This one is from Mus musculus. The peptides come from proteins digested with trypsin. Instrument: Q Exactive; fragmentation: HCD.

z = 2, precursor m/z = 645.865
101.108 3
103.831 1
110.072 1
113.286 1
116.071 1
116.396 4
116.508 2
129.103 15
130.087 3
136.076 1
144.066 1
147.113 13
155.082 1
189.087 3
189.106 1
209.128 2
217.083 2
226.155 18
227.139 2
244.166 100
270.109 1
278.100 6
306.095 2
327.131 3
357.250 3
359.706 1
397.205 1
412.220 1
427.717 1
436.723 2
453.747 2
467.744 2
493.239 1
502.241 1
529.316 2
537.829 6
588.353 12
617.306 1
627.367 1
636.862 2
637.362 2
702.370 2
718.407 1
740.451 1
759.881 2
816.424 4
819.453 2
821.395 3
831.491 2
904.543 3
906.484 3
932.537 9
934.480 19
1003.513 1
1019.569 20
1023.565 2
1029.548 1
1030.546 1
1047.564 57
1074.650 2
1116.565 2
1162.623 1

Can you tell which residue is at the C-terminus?
Lysine, i.e. K.

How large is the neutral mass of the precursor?
1289.715 Da, obtained as 2 × (m/z − 1.00728).

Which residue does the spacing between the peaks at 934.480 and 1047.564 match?
Between the peaks lies a gap of 113.084, matching leucine or isoleucine (L/I), for which the residue mass is 113.084.

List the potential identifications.
DTPFRGFLIPK - 0.99

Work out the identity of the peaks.
244.166 -> y(2), 1047.564 -> b(9), 1019.569 -> a(9), 934.480 -> b(8), 226.155 -> y(2)-18, 129.103 -> y(1)-18, 147.113 -> y(1), 588.353 -> y(10)^2, 537.829 -> y(9)^2, 189.087 -> a(2), 357.250 -> y(3), 130.087 -> y(1)-17, 821.395 -> b(7), 906.484 -> a(8), 101.108 -> immonium K, 467.744 -> b(8)^2, 1074.650 -> y(9), 529.316 -> y(9)-17^2, 637.362 -> precursor-18^2 M+1, 636.862 -> precursor-18^2, 217.083 -> b(2), 227.139 -> y(2)-17, 718.407 -> PFRGFL internal, 1030.546 -> b(9)-17, 617.306 -> b(5), 1029.548 -> b(9)-18
Further peaks fit a co-eluting peptide: YGGRHTVTMIPGDGIGPELMLHVK/4 at m/z 645.34, with 627.367 -> y(5), 740.451 -> y(6), 1023.565 -> y(9), 1116.565 -> b(10)